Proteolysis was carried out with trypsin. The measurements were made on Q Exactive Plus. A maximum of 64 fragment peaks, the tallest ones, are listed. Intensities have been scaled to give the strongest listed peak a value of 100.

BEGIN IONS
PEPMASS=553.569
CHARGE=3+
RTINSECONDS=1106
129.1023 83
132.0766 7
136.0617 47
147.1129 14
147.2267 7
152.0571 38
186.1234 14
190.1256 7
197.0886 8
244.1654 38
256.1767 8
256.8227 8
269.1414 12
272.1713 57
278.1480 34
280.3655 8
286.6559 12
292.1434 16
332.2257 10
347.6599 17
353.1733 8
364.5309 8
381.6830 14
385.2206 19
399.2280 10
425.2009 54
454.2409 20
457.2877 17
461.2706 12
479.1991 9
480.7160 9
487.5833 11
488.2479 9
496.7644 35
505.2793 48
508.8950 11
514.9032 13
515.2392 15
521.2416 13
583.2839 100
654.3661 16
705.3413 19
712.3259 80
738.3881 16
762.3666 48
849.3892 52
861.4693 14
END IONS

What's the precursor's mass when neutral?
1657.685 Da, found by subtracting 1.00728 from the m/z and multiplying the difference by 3.

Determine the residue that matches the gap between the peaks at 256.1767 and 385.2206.
The gap is 129.0439, which matches glutamate (E), residue mass 129.0426.

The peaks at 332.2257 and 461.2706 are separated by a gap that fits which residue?
The residue matching the gap of 129.0449 is glutamate (E), residue mass 129.0426.

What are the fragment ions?
147.1129: y(1) +K
332.2257: y(3) +GK
461.2706: y(4) +E
705.3413: y(6) +DE
353.1733: y(6)++
762.3666: y(7) +G
381.6830: y(7)++
849.3892: y(8) +S
425.2009: y(8)++
256.1767: b(2) +RV
385.2206: b(3) +E
129.1023: y(1)-H2O
286.6559: y(5)-H2O++
480.7160: y(9)-H2O++
454.2409: b(4)-H3PO4
583.2839: b(5)-H3PO4
292.1434: b(5)-H3PO4++
712.3259: b(6)-H3PO4
186.1234: int(GK)

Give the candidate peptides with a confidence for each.
RVES(+79.97)EESGDEEGKK
How sure: very high, 99%
Other contenders: n/a

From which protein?
Protein phosphatase 1 regulatory subunit 7 (PPP1R7, Q15435), residues 21 to 34.